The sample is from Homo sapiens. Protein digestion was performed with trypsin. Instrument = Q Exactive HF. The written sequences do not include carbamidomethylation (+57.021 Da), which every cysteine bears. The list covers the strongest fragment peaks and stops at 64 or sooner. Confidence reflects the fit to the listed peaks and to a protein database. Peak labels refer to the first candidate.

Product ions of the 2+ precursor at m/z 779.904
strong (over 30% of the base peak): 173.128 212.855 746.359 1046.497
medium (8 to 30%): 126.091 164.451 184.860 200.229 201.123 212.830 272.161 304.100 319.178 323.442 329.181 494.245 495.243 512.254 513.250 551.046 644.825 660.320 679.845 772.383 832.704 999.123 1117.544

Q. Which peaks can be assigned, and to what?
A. 746.36 [y6+] | 495.24 [y8++] | 1046.50 [y9+] | 1117.54 [y10+] | 679.85 [y13++] | 201.12 [b2+] | 272.16 [b3+] | 329.18 [b4+] | 173.13 [a2+]

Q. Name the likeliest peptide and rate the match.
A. {"TVAGLAGKDPVQCSR": 0.99}

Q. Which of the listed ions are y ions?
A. y6, y8, y9, y10 and y13.